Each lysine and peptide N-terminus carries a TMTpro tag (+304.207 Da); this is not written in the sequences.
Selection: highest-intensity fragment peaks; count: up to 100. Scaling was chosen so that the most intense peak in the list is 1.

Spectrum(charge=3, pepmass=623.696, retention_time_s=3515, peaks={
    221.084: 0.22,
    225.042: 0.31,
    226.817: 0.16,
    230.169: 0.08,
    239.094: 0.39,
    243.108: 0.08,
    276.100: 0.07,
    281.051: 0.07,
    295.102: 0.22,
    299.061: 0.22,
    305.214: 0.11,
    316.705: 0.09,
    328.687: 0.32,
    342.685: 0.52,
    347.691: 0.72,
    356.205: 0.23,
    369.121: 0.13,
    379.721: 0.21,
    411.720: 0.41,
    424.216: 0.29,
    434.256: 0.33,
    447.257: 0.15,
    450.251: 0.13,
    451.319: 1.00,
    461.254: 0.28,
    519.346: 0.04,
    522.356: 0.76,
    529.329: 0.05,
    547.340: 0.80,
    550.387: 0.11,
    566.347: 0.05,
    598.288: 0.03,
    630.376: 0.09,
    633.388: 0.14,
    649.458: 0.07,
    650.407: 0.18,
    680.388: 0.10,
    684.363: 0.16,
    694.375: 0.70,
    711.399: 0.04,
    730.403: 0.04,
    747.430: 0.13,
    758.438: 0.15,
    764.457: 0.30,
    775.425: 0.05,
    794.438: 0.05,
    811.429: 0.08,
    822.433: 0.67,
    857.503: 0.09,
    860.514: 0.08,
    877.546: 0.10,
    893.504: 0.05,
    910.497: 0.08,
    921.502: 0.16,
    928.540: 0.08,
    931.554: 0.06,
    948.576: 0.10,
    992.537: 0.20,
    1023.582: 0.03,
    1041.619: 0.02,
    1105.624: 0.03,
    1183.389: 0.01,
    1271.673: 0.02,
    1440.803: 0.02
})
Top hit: EIM[+15.9949]QVALNQAK (prob. 99%)
Share of listed intensity explained: 51%
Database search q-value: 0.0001
Order taken from the database: N8-Q9
Peak annotations: 451.319 y1; 547.340 b2; 522.356 y2; 694.375 b3; 822.433 b4; 434.256 b1; 764.457 y4; 992.537 b6; 921.502 b5; 758.438 b4-CH4SO; 633.388 y3-NH3; 747.430 y4-NH3; 305.214 intact tag; 948.576 y6; 877.546 y5; 630.376 b3-CH4SO; 857.503 b5-CH4SO; 243.108 internal NQ; 860.514 y5-NH3; 928.540 b6-CH4SO; 276.100 internal M[+15.9949]Q; 931.554 y6-NH3; 893.504 a5; 794.438 a4; 529.329 b2-H2O; 519.346 a2; 1105.624 b7; 1041.619 b7-CH4SO

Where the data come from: For digestion, trypsin was used. Data acquired on Orbitrap Fusion Lumos.